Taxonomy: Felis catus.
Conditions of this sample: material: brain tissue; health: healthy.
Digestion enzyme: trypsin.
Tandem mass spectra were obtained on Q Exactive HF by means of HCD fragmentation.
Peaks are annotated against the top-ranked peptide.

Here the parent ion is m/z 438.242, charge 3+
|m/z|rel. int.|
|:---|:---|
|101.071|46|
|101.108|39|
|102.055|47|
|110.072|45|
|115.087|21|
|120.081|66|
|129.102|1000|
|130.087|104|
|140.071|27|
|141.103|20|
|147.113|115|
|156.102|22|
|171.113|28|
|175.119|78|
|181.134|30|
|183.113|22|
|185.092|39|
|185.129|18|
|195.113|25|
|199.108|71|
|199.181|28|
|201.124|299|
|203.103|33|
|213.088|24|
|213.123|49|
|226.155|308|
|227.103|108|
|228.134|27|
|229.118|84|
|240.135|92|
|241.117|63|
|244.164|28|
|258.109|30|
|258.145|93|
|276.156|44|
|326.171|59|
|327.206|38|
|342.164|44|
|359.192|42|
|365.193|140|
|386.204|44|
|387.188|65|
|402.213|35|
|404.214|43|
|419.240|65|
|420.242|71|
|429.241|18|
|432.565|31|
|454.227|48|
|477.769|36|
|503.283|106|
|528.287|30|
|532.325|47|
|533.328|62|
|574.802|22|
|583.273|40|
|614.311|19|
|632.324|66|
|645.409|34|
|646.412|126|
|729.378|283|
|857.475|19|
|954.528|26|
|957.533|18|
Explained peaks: [(147.113, "y1 +K"), (276.156, "y2 +E"), (404.214, "y3 +Q"), (503.283, "y4 +V"), (632.324, "y5 +E"), (729.378, "y6 +P"), (365.193, "y6^2"), (857.475, "y7 +K"), (429.241, "y7^2"), (954.528, "y8 +P"), (477.769, "y8^2"), (528.287, "y9^2 +T"), (258.145, "b2 +KE"), (359.192, "b3 +T"), (129.102, "y1-H2O"), (130.087, "y1-NH3"), (386.204, "y3-H2O"), (387.188, "y3-NH3"), (614.311, "y5-H2O"), (240.135, "b2-H2O"), (241.117, "b2-NH3"), (342.164, "b3-NH3"), (574.802, "b10-H2O^2"), (101.108, "a1"), (432.565, "parent-NH3^3"), (326.171, "internal-PEV"), (454.227, "internal-PEVQ"), (583.273, "internal-PEVQE"), (101.071, "Imm-Q"), (102.055, "Imm-E")]
Candidate: KETPKPEVQEK (confidence 99%)
PTMs: none | Calculated mass: 1311.7034 Da | Matched intensity: 58% | Backbone bonds with an ion: 9 of 10 | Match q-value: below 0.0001 | From protein: IF rod domain-containing protein (NEFH, A0ABI7ZCU4) | Protein positions: 942-952 | Order not shown by the fragments: K1-E2